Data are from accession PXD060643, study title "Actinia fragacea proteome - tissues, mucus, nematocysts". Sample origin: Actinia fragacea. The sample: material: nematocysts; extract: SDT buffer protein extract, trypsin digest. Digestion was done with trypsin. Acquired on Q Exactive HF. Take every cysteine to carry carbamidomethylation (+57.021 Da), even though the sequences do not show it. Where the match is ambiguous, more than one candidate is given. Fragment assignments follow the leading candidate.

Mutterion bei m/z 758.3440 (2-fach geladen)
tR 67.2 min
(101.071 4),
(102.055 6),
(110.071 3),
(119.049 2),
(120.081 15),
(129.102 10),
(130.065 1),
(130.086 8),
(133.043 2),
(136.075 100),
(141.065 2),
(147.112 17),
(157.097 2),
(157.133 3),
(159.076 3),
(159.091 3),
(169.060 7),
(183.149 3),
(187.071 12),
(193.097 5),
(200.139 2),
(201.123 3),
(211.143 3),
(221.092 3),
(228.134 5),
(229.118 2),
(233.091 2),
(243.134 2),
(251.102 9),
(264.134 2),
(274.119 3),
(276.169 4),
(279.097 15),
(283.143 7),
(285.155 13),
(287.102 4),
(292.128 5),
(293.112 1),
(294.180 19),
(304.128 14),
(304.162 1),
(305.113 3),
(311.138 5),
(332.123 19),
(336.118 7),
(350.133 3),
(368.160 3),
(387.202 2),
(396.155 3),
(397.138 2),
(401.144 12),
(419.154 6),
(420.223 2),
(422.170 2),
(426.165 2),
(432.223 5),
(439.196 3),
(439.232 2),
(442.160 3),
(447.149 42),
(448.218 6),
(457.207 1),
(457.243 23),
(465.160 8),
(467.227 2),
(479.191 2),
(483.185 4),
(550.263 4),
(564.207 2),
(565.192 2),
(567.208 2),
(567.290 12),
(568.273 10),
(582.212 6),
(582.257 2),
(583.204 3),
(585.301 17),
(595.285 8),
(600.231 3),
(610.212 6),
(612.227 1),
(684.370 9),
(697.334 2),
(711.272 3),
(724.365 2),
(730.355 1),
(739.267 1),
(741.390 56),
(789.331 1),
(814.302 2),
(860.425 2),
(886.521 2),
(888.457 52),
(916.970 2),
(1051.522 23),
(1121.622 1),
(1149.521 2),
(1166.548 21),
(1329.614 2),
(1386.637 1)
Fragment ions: [(147.11, "y1"), (294.18, "y2"), (457.24, "y3"), (585.30, "y4"), (684.37, "y5"), (741.39, "y6"), (888.46, "y7"), (1051.52, "y8"), (1166.55, "y9"), (1329.61, "y10"), (1386.64, "y11"), (187.07, "b2"), (350.13, "b3"), (465.16, "b4"), (129.10, "y1-H2O"), (130.09, "y1-NH3"), (276.17, "y2-H2O"), (439.23, "y3-H2O"), (567.29, "y4-H2O"), (568.27, "y4-NH3"), (724.37, "y6-NH3"), (1149.52, "y9-NH3"), (169.06, "b2-H2O"), (332.12, "b3-H2O"), (447.15, "b4-H2O"), (610.21, "b5-H2O"), (814.30, "b7-H2O"), (102.06, "a1"), (159.08, "a2"), (157.10, "int. GV"), (193.10, "int. GY-CO"), (200.14, "int. VQ-CO"), (221.09, "int. GY"), (228.13, "int. VQ"), (251.10, "int. YD-CO"), (264.13, "int. QY-CO"), (279.10, "int. YD"), (283.14, "int. YF-CO"), (285.16, "int. GVQ"), (292.13, "int. QY"), (304.16, "int. FGV"), (311.14, "int. YF"), (336.12, "int. GYD"), (368.16, "int. YFG"), (426.17, "int. DYF"), (432.22, "int. FGVQ"), (439.20, "int. QYF"), (442.16, "int. YDY"), (448.22, "int. GVQY"), (467.23, "int. YFGV"), (483.19, "int. DYFG"), (101.07, "immonium Q"), (120.08, "immonium F"), (136.08, "immonium Y")]
Sequence: Q[Deamidated]GYDYFGVQYFK, probability 99%
Elemental formula: C74H94N14O21; Calculated monoisotopic mass: 1514.6718 Da; Precursor error: +1.1 ppm; Backbone bonds with an ion: 11 of 11; Protein: Hemicentin-1-like (LOC116296164, A0A6P8I5H0); Position in protein: 65-76; Observed mass: 1514.673 Da; Order not fixed by the main ion series: none